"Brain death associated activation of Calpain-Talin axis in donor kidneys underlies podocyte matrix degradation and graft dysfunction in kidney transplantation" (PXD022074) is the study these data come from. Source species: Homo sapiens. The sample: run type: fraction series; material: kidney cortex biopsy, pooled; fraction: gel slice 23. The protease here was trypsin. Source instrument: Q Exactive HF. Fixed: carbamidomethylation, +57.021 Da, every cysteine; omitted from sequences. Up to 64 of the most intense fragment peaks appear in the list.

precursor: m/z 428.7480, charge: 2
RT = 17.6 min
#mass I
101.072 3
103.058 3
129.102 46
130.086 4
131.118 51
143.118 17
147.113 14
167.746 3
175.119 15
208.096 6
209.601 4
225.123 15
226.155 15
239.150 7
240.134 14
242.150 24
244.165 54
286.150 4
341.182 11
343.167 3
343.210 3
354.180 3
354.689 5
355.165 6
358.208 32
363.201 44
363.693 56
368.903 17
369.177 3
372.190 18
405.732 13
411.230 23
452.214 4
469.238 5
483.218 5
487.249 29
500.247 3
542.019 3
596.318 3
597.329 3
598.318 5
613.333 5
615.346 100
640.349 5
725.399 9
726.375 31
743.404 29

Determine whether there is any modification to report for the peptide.
No, none.

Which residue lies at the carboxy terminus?
It is lysine (K).

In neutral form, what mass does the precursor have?
Multiplying (m/z − 1.00728) by 2 gives a neutral mass of 855.481 Da.

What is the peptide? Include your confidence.
  IQKENPK, probability 99%

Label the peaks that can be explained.
* 615.346 = y5
* 363.693 = y6-NH3++
* 244.165 = y2
* 129.102 = y1-H2O
* 363.201 = y6-H2O++
* 358.208 = y3
* 726.375 = y6-NH3
* 743.404 = y6
* 487.249 = y4
* 242.150 = b2
* 372.190 = internal KEN
* 225.123 = b2-NH3
* 226.155 = y2-H2O
* 147.113 = y1
* 341.182 = y3-NH3
* 725.399 = y6-H2O
* 598.318 = y5-NH3
* 469.238 = y4-H2O
* 613.333 = b5
* 130.086 = y1-NH3
* 597.329 = y5-H2O
* 500.247 = internal QKEN
* 101.072 = Q immonium